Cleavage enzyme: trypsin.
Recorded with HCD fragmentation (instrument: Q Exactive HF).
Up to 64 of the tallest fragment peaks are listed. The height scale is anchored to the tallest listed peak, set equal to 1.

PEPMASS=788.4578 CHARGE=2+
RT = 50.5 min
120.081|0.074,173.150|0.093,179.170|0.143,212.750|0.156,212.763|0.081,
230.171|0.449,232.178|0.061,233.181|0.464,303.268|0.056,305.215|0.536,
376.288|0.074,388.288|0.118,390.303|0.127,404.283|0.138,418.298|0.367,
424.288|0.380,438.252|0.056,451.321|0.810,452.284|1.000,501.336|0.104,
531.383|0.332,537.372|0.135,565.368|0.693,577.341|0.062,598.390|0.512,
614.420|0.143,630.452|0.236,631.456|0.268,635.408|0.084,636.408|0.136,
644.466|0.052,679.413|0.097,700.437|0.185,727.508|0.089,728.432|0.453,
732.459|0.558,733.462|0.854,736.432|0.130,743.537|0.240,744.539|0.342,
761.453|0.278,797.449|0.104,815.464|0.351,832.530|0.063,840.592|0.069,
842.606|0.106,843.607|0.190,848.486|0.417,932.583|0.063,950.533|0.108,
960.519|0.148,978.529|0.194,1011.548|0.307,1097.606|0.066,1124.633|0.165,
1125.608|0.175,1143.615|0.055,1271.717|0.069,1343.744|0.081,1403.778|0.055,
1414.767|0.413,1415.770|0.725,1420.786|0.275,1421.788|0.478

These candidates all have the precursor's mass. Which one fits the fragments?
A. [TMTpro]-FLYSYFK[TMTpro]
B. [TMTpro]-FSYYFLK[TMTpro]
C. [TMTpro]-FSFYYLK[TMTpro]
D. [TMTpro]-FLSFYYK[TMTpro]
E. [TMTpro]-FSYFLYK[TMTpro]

A. b and y ion matches: 11 for A, 4 for B, 4 for C, 6 for D and 4 for E.

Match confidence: 99%
Fragment annotation:
- 120.081: F immonium
- 305.215: cleaved tag
- 424.288: a(1)+
- 451.321: y(1)+
- 452.284: b(1)+
- 537.372: a(2)+
- 565.368: b(2)+
- 598.390: y(2)+
- 700.437: a(3)+
- 728.432: b(3)+
- 761.453: y(3)+
- 797.449: b(4)-H2O+
- 815.464: b(4)+
- 848.486: y(4)+
- 950.533: a(5)+
- 960.519: b(5)-H2O+
- 978.529: b(5)+
- 1011.548: y(5)+
- 1124.633: y(6)+